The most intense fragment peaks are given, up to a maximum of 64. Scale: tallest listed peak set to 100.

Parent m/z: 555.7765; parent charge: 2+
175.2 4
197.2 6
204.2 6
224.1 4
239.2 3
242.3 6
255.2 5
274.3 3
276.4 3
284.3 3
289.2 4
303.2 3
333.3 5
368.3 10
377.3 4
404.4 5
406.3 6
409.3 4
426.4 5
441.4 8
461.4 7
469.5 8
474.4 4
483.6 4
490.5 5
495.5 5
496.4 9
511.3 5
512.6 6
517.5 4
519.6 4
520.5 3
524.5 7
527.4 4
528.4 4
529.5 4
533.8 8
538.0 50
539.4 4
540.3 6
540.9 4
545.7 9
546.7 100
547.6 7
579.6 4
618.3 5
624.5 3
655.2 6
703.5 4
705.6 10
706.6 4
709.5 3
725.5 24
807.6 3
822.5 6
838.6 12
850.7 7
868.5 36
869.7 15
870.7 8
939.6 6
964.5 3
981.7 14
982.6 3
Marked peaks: y2 (204.2) | y3 (333.3) | y4 (496.4) | y5 (624.5) | y6 (725.5) | y7 (838.6) | y8 (939.6) | b9 (964.5) | b3-H2O (255.2) | b4-H2O (368.3) | b5-H2O (469.5) | p-H2O(2+) (546.7)
Proposed peptides:
1. (+57.02)-GGTLTQYEGK | 55%
Measured neutral mass: 1109.538 Da

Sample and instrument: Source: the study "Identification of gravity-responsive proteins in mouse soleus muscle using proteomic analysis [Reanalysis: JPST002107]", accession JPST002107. The sample was prepared from Mus musculus. Soleus muscle proteins, apparently split into soluble and insoluble fractions, tryptic digestion, LC-MS/MS data-dependent acquisition on LTQ Orbitrap Elite; Mascot search against UniProt, 1% FDR; label-free quantification in Progenesis. Recorded for this sample: strain: C57BL/6J; material: soleus muscle; treatment: spaceflight. The enzyme used for digestion was trypsin. Data acquired on LTQ Orbitrap Elite. Fragment tolerance: 0.5 m/z.